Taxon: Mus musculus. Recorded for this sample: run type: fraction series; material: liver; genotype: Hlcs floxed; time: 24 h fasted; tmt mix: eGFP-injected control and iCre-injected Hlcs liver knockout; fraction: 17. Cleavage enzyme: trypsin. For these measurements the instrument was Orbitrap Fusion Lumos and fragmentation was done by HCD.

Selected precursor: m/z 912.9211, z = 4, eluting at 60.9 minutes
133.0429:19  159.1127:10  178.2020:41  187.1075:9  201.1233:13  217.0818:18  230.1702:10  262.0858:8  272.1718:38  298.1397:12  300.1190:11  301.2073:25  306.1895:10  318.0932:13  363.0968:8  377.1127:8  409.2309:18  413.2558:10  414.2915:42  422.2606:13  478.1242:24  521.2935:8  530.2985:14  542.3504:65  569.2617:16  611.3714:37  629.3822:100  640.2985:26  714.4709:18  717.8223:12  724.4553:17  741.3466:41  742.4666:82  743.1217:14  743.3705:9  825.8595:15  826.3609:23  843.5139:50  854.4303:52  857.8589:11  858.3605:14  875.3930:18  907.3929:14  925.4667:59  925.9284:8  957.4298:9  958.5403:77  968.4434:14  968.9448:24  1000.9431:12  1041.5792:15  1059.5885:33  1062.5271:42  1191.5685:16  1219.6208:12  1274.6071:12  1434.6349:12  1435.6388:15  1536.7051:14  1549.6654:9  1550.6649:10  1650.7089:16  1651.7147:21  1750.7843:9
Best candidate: [TMT6plex]-AIQSLTDTC[Carbamidomethyl]SDDLSVVTDC[Carbamidomethyl]M[Oxidation]EHALTAC[Carbamidomethyl]HPR, 0.99
Bonds covered: 21 of 29; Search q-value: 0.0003; Species: Mus musculus; Precursor neutral mass: 3647.655 Da
Peaks accounted for: 629.38 b4 | 742.47 b5 | 958.54 b7 | 542.35 b3 | 925.47 y8 | 854.43 y7 | 843.51 b6 | 414.29 b2 | 1062.53 y9 | 741.35 y6 | 272.17 y2 | 611.37 b4-18 | 1059.59 b8 | 640.30 y5 | 301.21 b1 | 478.12 internal C[Carbamidomethyl]SDD | 826.36 y14-64(2+)+i | 1651.71 y14-64+i | 133.04 Imm-C(cam) | 217.08 internal TD | 875.39 y15-64(2+) | 714.47 a5 | 409.23 y3 | 724.46 b5-18 | 1650.71 y14-64 | 1191.57 y10 | 569.26 y4 | 1435.64 y12-64+i | 1041.58 b8-18 | 825.86 y14-64(2+) | 1536.71 b12 | 858.36 y14(2+)+i | 907.39 y15(2+) | 201.12 internal SL | 318.09 internal SDD | 1219.62 b9 | 1434.63 y12-64 | 1274.61 y11-64 | 857.86 y14(2+) | 230.17 whole tag | 1550.66 y13-64+i | 159.11 internal SV-28 | 1549.67 y13-64 | 187.11 internal SV | 377.11 internal DTC[Carbamidomethyl] | 363.10 internal C[Carbamidomethyl]SD | 262.09 internal TC[Carbamidomethyl]